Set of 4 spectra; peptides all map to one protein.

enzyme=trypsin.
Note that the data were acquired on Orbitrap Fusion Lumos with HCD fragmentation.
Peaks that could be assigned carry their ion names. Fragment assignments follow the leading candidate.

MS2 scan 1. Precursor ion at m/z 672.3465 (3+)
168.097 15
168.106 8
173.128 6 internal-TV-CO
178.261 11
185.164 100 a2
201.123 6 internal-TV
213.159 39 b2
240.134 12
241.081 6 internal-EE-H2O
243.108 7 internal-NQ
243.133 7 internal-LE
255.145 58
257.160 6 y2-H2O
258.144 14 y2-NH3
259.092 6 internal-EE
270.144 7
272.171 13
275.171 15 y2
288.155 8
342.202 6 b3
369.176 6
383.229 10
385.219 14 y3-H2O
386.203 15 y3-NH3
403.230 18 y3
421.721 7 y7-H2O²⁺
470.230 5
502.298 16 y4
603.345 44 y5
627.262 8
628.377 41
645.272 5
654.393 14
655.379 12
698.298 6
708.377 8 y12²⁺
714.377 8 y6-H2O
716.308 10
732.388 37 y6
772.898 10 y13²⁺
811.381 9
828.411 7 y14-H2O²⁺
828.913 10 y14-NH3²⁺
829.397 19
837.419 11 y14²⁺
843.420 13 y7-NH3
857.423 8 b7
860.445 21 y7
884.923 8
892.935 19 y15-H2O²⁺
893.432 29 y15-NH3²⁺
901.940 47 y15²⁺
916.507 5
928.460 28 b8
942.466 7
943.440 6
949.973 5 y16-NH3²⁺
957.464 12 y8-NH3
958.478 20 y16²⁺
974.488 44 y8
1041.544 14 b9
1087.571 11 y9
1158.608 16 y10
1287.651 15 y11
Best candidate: VLEEEKEAINQETVQQK, probability 0.99

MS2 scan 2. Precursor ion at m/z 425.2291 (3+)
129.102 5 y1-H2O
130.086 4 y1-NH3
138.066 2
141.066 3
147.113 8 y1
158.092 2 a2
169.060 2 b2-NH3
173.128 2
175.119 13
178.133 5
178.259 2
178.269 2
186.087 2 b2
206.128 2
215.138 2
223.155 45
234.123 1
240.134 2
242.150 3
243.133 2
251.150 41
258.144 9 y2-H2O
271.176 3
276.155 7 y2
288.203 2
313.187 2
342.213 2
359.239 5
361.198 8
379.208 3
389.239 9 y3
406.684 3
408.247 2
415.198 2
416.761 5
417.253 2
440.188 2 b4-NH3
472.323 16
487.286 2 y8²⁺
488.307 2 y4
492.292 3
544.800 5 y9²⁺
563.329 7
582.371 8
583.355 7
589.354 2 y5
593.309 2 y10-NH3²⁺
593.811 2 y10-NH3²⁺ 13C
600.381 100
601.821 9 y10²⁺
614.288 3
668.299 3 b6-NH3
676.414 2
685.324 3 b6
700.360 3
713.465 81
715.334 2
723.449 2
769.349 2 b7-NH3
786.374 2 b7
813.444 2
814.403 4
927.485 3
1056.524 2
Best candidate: ANDRLDTVIEK, probability 0.99

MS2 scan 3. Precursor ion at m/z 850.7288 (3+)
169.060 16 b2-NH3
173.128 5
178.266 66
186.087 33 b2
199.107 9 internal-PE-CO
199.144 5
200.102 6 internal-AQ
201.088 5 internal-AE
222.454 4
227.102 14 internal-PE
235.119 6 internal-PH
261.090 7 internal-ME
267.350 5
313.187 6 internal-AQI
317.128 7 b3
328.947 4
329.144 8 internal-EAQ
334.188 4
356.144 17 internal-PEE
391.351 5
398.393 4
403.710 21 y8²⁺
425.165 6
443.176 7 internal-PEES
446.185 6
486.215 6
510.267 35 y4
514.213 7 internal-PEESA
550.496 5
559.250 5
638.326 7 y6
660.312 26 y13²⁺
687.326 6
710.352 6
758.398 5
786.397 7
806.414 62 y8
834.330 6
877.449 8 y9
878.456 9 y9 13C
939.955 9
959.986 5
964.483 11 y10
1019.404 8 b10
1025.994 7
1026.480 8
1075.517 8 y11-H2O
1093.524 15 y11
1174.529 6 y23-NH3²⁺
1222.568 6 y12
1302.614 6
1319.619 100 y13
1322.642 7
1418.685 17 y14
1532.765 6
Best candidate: GQMESSAEAQIVPEESAPAGAPHEK, probability 0.99

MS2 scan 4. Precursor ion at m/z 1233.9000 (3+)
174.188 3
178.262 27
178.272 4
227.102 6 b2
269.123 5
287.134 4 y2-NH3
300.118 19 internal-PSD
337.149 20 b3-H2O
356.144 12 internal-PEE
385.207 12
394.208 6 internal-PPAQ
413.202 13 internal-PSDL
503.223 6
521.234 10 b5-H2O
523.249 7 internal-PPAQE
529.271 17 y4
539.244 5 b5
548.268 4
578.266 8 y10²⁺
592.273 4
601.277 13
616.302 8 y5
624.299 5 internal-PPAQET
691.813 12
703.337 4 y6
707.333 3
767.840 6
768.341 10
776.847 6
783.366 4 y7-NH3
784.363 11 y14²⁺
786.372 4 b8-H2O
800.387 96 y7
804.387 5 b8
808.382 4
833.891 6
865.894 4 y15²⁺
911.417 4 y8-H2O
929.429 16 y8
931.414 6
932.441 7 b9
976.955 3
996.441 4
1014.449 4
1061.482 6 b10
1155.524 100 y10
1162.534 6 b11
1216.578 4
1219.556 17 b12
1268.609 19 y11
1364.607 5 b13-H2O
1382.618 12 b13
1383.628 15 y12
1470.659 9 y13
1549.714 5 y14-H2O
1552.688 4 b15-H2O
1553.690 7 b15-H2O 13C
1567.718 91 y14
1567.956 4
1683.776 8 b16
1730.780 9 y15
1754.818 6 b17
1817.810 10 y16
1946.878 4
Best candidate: EPQPSPPAQETGYSTLAQSYPSDLPEEPSSPQER, probability 0.99

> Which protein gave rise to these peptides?
Microtubule-associated protein (MAP2, A0A8I5R684, Papio anubis).